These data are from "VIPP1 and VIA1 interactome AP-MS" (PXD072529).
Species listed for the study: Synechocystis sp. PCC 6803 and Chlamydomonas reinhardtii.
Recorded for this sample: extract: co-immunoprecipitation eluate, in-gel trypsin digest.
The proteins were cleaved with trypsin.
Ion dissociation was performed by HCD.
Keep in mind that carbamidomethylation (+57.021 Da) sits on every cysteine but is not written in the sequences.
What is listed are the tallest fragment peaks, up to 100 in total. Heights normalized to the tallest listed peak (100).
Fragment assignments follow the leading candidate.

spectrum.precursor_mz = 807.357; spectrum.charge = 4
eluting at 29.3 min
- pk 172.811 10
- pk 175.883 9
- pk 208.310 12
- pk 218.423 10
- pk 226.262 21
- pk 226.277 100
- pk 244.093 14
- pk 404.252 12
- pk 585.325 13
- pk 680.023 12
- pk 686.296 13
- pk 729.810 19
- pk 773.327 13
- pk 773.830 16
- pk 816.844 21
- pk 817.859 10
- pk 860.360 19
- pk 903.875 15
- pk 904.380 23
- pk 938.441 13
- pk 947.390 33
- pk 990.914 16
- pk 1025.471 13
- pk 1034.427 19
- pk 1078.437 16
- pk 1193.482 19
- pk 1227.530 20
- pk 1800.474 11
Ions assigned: 404.252 y3, 938.441 y9, 1025.471 y10, 1227.530 y12, 686.296 y14++, 729.810 y15++, 773.327 y16++, 816.844 y17++, 860.360 y18++, 903.875 y19++, 947.390 y20++, 990.914 y21++, 1034.427 y22++, 1193.482 y26++, 585.325 b6, 773.830 y16++ isotope, 904.380 y19++ isotope
Call: IGETLAQQSGSSSSSSSSSSGSSDSGSSSSEEKK
Conf.: good, 90%
Other possibilities: none close
Monoisotopic mass: 3225.3877 Da | Explained intensity: 57% | Bond coverage: 15 of 33 | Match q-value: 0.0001 | Source protein: Uncharacterized protein (CHLRE_09g393200v5, A0A2K3DDD4) | Position in protein: 630-663